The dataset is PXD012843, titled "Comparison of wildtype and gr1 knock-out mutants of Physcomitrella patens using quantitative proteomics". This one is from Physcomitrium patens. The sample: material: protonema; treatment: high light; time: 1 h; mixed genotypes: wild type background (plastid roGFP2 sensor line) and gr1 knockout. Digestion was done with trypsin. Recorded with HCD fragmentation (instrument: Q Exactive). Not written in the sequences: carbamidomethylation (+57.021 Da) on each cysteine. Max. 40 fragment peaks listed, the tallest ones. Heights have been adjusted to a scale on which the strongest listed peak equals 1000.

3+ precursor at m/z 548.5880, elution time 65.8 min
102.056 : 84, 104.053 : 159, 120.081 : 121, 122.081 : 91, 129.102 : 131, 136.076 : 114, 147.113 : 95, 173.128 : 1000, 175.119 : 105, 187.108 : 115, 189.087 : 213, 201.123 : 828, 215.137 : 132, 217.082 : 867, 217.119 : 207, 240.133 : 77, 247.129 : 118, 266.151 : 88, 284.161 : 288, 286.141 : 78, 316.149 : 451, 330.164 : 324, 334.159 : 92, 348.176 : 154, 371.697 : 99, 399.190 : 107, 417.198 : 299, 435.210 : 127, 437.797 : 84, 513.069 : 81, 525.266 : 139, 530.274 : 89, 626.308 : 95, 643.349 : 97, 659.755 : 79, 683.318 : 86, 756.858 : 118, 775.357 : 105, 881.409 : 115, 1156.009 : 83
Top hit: MFRPADGNETSGAYK [fairly confident, 90%]
Mods: none; Chemical formula: C70H106N20O24S; Calculated mass: 1642.7410 Da; Precursor mass error: +0.7 ppm; Intensity explained: 18%
Ion assignments:
102.056  immonium E
104.053  immonium M
120.081  immonium F
129.102  y1-H2O
136.076  immonium Y
147.113  y1
435.210  b3
525.266  y5
626.308  y6
683.318  y13^2
756.858  y14^2
775.357  b7